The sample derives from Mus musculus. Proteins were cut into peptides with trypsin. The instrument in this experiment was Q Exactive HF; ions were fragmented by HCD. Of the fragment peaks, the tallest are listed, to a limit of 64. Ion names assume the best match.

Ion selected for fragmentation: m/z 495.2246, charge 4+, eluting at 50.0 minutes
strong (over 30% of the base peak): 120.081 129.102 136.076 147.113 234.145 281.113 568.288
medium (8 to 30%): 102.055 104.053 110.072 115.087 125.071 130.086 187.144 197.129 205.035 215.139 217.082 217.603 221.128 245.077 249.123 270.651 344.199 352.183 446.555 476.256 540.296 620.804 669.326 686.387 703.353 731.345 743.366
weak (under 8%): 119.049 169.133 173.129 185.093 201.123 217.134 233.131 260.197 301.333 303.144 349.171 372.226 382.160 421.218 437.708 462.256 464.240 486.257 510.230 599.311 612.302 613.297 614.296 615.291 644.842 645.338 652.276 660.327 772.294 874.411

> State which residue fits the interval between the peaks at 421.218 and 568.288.
The spacing comes out at 147.070. That corresponds to phenylalanine (F), residue mass 147.068.

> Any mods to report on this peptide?
No modification to report.

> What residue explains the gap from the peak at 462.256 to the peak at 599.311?
Peak-to-peak difference 137.055; matches histidine (H), residue mass 137.059.

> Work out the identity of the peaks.
147.113,y1
234.145,y2
349.171,y3
462.256,y4
599.311,y5
743.366,y7
874.411,y8
437.708,y8 2+
421.218,b3
568.288,b4
731.345,b5
129.102,y1-H2O
130.086,y1-NH3
669.326,y6-NH3
303.144,b2-NH3
540.296,a4
703.353,a5
217.082,internal-ED-CO
221.128,internal-TF-CO
245.077,internal-ED
249.123,internal-TF
102.055,E immonium
104.053,M immonium
110.072,H immonium
120.081,F immonium
136.076,Y immonium

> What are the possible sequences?
1. YRTFYEDEMGSHLDSK (prob. 90%)

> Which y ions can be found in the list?
y1, y2, y3, y4, y5, y7 and y8.

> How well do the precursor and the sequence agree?
A theoretical m/z of 495.2216 puts the error at +6.0 ppm.